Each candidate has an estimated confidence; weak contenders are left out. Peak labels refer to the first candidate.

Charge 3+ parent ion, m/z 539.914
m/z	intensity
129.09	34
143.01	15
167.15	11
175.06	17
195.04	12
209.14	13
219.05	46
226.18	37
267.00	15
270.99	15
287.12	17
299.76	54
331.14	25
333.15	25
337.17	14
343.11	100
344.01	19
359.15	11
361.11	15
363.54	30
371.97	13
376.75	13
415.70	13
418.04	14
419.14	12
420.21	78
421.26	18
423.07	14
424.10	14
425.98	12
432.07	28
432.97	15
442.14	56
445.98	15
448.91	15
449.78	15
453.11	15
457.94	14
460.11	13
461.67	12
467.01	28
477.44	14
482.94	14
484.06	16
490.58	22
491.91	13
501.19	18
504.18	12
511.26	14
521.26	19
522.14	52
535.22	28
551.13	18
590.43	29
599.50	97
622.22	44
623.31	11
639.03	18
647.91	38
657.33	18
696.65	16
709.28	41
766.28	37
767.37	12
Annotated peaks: y1 +R (175.06) | y3 +SA (333.15) | y5 +DS (535.22) | y6 +S (622.22) | y7 +S (709.28) | y8 +G (766.28) | y9^2 +P (432.07) | b2 +KP (226.18) | b2-NH3 (209.14) | b7-H3PO4 (657.33) | y4 or b4 (420.21) | y14-H3PO4^2 or y13^2 (647.91) | y6 iso1 (623.31) | y8 iso1 (767.37)
Possible peptides:
#1 KPPPPAS(ph)PGSSDSSAR: confident
PTMs: phosphorylation on S7
Intensity explained: 28%
Bonds covered: 8 of 15
Protein: Microtubule-associated protein 1S (Map1s, Q8C052)
Organism: Mus musculus
Precursor neutral mass: 1616.720 Da

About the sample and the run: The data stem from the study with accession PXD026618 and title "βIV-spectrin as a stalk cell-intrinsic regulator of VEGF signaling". The sample was obtained from Mus musculus. The mass spectrometer was Orbitrap Fusion Lumos. Low-resolution MS/MS; allow 0.5 m/z on fragment masses.